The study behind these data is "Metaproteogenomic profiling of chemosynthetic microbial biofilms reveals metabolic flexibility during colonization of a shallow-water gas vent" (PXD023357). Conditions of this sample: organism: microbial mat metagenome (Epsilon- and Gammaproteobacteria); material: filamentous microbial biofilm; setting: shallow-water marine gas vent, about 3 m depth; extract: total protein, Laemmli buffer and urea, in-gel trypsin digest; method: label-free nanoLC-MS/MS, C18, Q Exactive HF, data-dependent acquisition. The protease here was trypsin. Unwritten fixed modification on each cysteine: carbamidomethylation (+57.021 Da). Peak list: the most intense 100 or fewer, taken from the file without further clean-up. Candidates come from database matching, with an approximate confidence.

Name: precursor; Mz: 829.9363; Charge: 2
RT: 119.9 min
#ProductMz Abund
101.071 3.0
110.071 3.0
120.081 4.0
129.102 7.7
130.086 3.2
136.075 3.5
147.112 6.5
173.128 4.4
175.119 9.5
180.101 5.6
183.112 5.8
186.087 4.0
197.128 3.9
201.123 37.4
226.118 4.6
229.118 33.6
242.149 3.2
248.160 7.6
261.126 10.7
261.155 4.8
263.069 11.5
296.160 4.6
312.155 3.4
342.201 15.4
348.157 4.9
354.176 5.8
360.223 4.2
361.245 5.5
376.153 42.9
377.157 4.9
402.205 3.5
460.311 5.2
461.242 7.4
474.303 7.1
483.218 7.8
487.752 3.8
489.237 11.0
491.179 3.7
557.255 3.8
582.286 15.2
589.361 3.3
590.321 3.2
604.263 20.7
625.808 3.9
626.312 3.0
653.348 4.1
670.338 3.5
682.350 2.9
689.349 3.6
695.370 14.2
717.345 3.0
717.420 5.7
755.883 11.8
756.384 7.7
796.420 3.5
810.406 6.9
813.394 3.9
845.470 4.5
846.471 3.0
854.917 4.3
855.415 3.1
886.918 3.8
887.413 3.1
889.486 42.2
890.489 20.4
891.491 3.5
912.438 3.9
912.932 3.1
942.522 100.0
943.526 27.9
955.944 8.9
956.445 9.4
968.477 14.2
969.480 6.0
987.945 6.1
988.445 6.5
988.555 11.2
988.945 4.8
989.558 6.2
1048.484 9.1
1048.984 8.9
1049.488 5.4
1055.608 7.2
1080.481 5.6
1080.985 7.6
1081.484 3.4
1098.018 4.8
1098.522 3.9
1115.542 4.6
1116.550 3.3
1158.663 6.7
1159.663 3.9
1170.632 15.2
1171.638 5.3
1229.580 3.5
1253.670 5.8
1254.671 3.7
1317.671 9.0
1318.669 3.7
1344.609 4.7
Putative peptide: DIIM[+15.9949]DIPQQEVITK (very high)
Theoretical neutral mass: 1657.8597 Da; Intensity explained: 52%; Bonds covered: 10 of 13; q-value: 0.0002; Neutral mass: 1657.858 Da
What each peak is: 147.112 y1, 248.160 y2, 361.245 y3, 460.311 y4, 845.470 y7, 942.522 y8, 1055.608 y9, 1170.632 y10, 1317.671 y11, 229.118 b2, 342.201 b3, 489.237 b4, 604.263 b5, 717.345 b6, 129.102 y1-18, 130.086 y1-17, 1253.670 y11-64, 653.348 b6-64, 201.123 a2, 461.242 a4, 689.349 a6, 354.176 PQQ internal, 376.153 IM[+15.9949]D internal, 483.218 PQQE internal, 582.286 PQQEV internal, 695.370 PQQEVI internal, 101.071 Q immonium, 377.157 IM[+15.9949]D internal iso1, 846.471 y7 iso1, 943.526 y8 iso1, 1171.638 y10 iso1, 1254.671 y11-64 iso1, 1318.669 y11 iso1